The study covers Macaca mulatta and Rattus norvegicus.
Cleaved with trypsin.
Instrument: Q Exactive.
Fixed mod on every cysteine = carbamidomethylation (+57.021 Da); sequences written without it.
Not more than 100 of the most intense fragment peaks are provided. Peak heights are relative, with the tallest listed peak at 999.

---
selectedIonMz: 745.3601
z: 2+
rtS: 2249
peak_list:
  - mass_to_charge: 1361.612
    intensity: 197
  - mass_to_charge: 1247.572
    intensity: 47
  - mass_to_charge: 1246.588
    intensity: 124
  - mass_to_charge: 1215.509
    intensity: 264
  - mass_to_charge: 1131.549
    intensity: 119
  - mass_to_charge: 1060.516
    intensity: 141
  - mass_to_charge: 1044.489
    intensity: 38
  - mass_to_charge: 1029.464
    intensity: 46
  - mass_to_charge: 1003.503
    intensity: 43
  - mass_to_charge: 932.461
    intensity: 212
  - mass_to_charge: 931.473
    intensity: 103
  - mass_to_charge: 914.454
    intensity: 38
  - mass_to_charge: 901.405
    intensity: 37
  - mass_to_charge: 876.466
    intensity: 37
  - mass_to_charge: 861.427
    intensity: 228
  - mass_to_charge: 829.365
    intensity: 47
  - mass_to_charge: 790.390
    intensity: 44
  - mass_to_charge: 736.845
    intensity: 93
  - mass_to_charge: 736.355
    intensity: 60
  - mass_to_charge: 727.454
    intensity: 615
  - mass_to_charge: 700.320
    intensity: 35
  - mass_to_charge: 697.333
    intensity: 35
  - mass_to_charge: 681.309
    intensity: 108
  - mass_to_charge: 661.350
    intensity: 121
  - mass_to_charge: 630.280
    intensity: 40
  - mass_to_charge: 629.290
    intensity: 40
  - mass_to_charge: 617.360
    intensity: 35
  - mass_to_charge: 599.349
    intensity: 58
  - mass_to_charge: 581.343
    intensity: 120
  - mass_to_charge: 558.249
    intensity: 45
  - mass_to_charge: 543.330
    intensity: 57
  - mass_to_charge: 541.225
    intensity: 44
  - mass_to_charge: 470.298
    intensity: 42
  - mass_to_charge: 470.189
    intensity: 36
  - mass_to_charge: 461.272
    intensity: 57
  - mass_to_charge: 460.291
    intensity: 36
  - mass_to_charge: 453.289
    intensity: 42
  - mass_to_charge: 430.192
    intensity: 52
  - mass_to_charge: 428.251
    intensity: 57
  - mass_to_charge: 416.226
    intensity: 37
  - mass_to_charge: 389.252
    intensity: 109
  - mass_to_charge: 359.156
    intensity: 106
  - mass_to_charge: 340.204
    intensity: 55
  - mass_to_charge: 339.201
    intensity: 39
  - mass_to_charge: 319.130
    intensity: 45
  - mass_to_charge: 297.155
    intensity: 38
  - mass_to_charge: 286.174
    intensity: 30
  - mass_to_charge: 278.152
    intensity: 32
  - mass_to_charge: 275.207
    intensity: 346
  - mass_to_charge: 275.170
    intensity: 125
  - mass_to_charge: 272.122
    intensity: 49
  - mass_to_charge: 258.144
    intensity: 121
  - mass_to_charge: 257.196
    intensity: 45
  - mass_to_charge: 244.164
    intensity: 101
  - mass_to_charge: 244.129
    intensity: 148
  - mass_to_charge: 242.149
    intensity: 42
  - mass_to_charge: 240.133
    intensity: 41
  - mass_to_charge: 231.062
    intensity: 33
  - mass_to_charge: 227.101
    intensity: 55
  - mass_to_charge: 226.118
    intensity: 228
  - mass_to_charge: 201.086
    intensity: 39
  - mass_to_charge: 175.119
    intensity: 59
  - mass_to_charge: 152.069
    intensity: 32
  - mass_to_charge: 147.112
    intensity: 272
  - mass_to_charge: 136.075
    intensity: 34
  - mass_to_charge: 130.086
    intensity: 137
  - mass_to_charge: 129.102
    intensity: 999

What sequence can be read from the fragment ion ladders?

Precursor at m/z 745.3601 and 2+, hence neutral mass 1488.706 Da.

y ladder from the C-terminus, baseline water + proton = 19.018:
y1 147.112: +128.094 = K
y2 275.207: +128.095 = K
y? 461.272: +186.065 = a gap that fits W, or A + D, or E + G (order open)
y? 661.350: +200.078 = a gap that fits A + E (order open)
y? 790.390: +129.040 = E
y? 861.427: +71.037 = A
y? 932.461: +71.034 = A
y? 1060.516: +128.055 = Q
y? 1131.549: +71.033 = A
y? 1246.588: +115.039 = D
y? 1361.612: +115.024 = D
Between the last y ion and the whole peptide (MH+): 128.10 = K

b ions in order from the N-terminus, measured from a proton (1.007):
b2 244.129: +243.122 = a gap that fits D + K, or R + S (order open)
b3 359.156: +115.027 = D
b4 430.192: +71.036 = A
b5 558.249: +128.057 = Q
b6 629.290: +71.041 = A
b7 700.320: +71.030 = A
b8 829.365: +129.045 = E
b? 1215.509: +386.144 = an unresolved gap
Remaining mass between the last b ion and MH+ - H2O: 256.19 = maybe K + K

What the steps support is KDDAQAAE[200.078][186.065]KK; they leave the rest open.

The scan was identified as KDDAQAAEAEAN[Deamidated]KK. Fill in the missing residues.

200.078 Da is AE, whose residues add up to 200.080.
186.065 Da is AN[Deamidated], whose residues add up to 186.064.
Peptide mass: 1488.706 Da (calculated).

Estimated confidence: 98%
Interpreted peaks:
| m/z | ion |
|---|---|
| 147.11 | y1 +K |
| 275.21 | y2 +K |
| 461.27 | y4 +AN[Deamidated] |
| 661.35 | y6 +AE |
| 790.39 | y7 +E |
| 861.43 | y8 +A |
| 932.46 | y9 +A |
| 1060.52 | y10 +Q |
| 1131.55 | y11 +A |
| 1246.59 | y12 +D |
| 1361.61 | y13 +D |
| 681.31 | y13^2 |
| 244.13 | b2 +KD |
| 359.16 | b3 +D |
| 430.19 | b4 +A |
| 558.25 | b5 +Q |
| 629.29 | b6 +A |
| 700.32 | b7 +A |
| 829.37 | b8 +E |
| 1215.51 | b12 |
| 129.10 | y1-18 |
| 130.09 | y1-17 |
| 257.20 | y2-18 |
| 914.45 | y9-18 |
| 226.12 | b2-18 |
| 227.10 | b2-17 |
| 541.23 | b5-17 |
| 736.36 | parent-18^2 |
| 736.85 | parent-17^2 |
| 201.09 | internal-AE |
| 231.06 | internal-DD |
| 272.12 | internal-AAE |